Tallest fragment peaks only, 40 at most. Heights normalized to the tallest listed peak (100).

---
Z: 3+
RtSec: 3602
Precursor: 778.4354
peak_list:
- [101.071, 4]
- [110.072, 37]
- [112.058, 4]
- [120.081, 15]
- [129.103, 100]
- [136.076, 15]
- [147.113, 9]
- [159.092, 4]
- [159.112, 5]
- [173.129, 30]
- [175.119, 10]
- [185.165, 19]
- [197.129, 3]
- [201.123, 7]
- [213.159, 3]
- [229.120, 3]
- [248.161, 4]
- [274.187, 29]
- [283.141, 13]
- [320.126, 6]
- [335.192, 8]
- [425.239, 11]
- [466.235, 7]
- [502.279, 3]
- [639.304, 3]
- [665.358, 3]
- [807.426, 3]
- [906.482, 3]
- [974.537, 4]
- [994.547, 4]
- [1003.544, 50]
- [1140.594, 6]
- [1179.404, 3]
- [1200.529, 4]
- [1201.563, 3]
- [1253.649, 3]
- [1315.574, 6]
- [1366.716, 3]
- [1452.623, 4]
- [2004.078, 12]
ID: TVKPGQLNEILHPVIDIMSTK
Probability: 0.90
PTMs: none
Calculated monoisotopic mass: 2332.2825 Da
Matched intensity: 65%
Cleavages seen: 8 of 20
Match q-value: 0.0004
Source protein: Pyruvate, phosphate dikinase (TPE_0041, S6A7R4)
Protein positions: 348-368
Neutral mass: 2332.284 Da
Fragment annotation: 101.071 = immonium Q, 110.072 = immonium H, 129.103 = y1-18, 147.113 = y1, 159.092 = y3-18^2, 173.129 = a2, 201.123 = b2, 248.161 = y2, 283.141 = internal PGQ, 320.126 = internal MST, 335.192 = y3, 425.239 = internal PVID, 466.235 = y4, 502.279 = y9^2, 807.426 = y7, 1003.544 = y9, 1140.594 = y10

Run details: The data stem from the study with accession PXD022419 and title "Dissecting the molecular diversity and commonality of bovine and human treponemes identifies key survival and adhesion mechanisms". Sample conditions: organism: Treponema pedis; material: cell pellet. The enzyme used for digestion was trypsin. Acquired on Q Exactive.